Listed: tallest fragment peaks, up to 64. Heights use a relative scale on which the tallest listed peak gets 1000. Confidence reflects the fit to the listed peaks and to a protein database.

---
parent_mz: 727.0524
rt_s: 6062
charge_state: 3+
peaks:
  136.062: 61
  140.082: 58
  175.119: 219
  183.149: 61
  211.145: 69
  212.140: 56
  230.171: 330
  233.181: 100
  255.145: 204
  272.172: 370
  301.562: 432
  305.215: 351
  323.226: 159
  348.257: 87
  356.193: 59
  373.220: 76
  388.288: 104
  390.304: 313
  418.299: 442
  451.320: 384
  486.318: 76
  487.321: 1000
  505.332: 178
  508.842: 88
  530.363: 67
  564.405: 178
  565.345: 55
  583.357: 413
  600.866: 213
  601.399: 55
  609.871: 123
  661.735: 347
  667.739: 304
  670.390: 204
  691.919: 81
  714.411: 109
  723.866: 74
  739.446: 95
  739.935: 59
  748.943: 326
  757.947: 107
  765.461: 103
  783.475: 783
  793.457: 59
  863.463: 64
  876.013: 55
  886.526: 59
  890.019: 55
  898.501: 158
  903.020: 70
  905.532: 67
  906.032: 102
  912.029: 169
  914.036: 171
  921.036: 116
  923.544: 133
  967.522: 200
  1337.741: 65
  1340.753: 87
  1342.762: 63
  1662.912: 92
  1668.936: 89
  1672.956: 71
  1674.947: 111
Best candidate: [+304.2071]-LS[+79.9663]PK[+304.2071]S[+79.9663]DISPLTPR (confidence 99%)
Elemental formula: C78[13C]14H159N19[15N]4O32P2; Theoretical neutral mass: 2178.1348 Da; Intensity explained: 50%; Bonds covered: 8 of 12; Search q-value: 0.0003; Protein: Microtubule-associated protein 1B (Map1b, P14873); Species: Mus musculus; Precursor neutral mass: 2178.135 Da
Interpreted peaks: 175.12 -> y(1) | 272.17 -> y(2) | 373.22 -> y(3) | 583.36 -> y(5) | 670.39 -> y(6) | 783.48 -> y(7) | 898.50 -> y(8) | 418.30 -> b(1) | 255.15 -> y(2)-NH3 | 356.19 -> y(3)-NH3 | 565.35 -> y(5)-H2O | 765.46 -> y(7)-H2O | 967.52 -> y(9)-H3PO4 | 748.94 -> y(11)-H3PO4^2+ | 487.32 -> b(2)-H3PO4 | 508.84 -> b(4)-H3PO4^2+ | 390.30 -> a(1) | 183.15 -> PL-CO internal | 211.15 -> PL internal | 530.36 -> PK[+304.2071] internal | 305.22 -> intact tag

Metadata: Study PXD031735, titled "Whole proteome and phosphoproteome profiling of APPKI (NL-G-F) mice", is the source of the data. In terms of species, the sample is from Mus musculus. Brains lysed, digested, labeled with 16 TMT tags and pooled; basic pH RP fractionation, 95% phosphopeptide enrichment and 5% whole proteome; nano-LC 2.5 h (proteome) or 4 h (phospho) gradient on Q Exactive HF. Digestion was done with trypsin. Peptides were fragmented with HCD and the spectra were recorded on Q Exactive HF.